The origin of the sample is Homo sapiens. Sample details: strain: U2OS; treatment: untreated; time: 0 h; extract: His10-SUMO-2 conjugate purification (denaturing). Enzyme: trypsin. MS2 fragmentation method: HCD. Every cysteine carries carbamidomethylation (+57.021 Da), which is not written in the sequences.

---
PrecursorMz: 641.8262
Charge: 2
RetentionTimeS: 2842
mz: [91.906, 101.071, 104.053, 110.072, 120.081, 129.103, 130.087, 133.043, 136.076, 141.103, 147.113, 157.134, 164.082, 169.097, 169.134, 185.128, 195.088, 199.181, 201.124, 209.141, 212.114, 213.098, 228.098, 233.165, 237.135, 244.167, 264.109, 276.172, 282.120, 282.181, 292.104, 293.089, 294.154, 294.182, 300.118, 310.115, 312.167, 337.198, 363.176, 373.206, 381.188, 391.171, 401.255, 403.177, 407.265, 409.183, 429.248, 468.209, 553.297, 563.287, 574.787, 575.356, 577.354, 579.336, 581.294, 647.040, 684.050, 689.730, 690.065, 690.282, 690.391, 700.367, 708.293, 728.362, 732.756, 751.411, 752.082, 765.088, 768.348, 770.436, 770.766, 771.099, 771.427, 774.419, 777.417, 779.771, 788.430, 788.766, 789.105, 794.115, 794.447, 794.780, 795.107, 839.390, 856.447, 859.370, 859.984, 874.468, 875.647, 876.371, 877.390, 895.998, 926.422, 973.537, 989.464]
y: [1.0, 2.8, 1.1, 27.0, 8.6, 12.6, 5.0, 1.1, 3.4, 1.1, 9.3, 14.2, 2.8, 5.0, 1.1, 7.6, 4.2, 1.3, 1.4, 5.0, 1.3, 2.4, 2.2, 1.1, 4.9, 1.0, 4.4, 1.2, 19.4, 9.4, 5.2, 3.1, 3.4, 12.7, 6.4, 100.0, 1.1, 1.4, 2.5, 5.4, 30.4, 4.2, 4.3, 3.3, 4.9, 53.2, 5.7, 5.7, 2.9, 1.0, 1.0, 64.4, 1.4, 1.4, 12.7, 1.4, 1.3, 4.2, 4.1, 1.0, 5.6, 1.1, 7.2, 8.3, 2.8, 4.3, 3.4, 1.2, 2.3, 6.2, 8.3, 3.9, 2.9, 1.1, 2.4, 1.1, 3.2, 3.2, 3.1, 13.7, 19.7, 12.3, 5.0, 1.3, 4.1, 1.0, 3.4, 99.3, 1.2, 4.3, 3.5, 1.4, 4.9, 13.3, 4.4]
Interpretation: N[Deamidated]GHVPSDPALFK - very strong
Mods: deamidation on N1 | Molecular formula: C58H87N15O18 | Error: +1.9 ppm | Bond coverage: 8 of 11 | Taxon: Homo sapiens
Peak annotations: imm(H) 110.07 | imm(F) 120.08 | y1-H2O 129.10 | y1-NH3 130.09 | PA-CO internal 141.10 | y1 147.11 | AL-CO internal 157.13 | PA internal 169.10 | AL internal 185.13 | GH internal 195.09 | HV-CO internal 209.14 | HV internal 237.14 | y2-H2O 276.17 | a3 282.12 | PAL internal 282.18 | b3-H2O 292.10 | b3-NH3 293.09 | GHV internal 294.15 | y2 294.18 | PSD internal 300.12 | b3 310.12 | a4 381.19 | b4-H2O 391.17 | b8 2+ 403.18 | y3 407.27 | b4 409.18 | PALF internal 429.25 | PSDPA internal 468.21 | y5 575.36 | PSDPAL internal 581.29 | b7-H2O 690.28 | b7 708.29 | y7 777.42 | y8 874.47 | y9 973.54 | b10 989.46